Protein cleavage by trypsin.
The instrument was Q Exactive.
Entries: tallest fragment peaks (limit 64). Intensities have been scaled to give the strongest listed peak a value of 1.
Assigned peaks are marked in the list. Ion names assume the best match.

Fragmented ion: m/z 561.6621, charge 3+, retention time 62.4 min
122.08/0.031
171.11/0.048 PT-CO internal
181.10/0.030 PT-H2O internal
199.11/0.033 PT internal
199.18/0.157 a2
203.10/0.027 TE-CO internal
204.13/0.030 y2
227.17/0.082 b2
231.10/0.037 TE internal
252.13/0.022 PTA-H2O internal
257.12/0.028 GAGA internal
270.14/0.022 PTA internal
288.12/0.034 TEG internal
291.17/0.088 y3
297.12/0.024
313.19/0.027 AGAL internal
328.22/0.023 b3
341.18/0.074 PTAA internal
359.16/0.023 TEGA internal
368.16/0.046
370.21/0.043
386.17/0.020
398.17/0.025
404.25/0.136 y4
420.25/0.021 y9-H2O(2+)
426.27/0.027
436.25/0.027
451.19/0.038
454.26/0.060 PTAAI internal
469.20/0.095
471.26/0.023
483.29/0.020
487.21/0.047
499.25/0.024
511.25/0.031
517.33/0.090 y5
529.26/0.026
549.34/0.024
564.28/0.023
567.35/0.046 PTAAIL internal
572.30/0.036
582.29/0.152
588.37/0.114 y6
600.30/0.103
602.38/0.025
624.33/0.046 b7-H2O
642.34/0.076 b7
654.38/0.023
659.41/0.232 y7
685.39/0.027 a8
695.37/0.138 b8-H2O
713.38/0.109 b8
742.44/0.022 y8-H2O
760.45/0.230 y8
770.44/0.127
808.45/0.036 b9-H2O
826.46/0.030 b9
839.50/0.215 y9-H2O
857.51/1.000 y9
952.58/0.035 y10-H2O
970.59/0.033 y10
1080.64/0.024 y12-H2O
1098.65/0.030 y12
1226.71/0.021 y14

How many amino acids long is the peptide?
Number of residues: 18.

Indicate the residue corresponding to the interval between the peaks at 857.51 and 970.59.
The interval measures 113.08 and matches leucine or isoleucine (L/I), residue mass 113.08.

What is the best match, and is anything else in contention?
{"IITEGAGALPTAAILSGK": "99%"}

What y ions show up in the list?
y2, y3, y4, y5, y6, y7, y8, y9, y10, y12 and y14.

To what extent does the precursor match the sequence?
Calculation gives m/z 561.6611, hence an error of +1.8 ppm.